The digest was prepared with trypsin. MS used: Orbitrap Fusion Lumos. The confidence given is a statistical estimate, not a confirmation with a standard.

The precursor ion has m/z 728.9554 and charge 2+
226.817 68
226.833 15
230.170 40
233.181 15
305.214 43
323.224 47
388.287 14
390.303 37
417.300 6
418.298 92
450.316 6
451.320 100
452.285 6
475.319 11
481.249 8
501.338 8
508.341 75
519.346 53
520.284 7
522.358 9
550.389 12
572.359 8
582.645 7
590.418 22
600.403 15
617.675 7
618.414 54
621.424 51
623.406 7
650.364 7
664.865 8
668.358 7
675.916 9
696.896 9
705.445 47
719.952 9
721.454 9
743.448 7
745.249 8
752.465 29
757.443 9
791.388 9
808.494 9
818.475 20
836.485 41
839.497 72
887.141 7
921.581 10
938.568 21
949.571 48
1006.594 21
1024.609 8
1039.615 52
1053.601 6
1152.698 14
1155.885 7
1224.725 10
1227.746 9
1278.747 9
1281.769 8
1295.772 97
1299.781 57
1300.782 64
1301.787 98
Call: (tmtpro)-LTVSMLGK(tmtpro)
P(correct): 0.99
Runners-up: nothing close
Mods: a TMTpro tag on the N-terminus and a TMTpro tag on K8; Molecular formula: C53[13C]14H119N11[15N]4O17S; Calculated monoisotopic mass: 1455.8980 Da; Intensity explained: 55%; Bond coverage: 7 of 7; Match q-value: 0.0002
Peak assignments:
305.214 → tag ion
390.303 → a1
418.298 → b1
451.320 → y1
501.338 → b2-H2O
508.341 → y2
519.346 → b2
590.418 → a3
600.403 → b3-H2O
618.414 → b3
621.424 → y3
705.445 → b4
719.952 → precursor-H2O++
752.465 → y4
808.494 → a5
818.475 → b5-H2O
836.485 → b5
839.497 → y5
921.581 → a6
938.568 → y6
949.571 → b6
1006.594 → b7
1039.615 → y7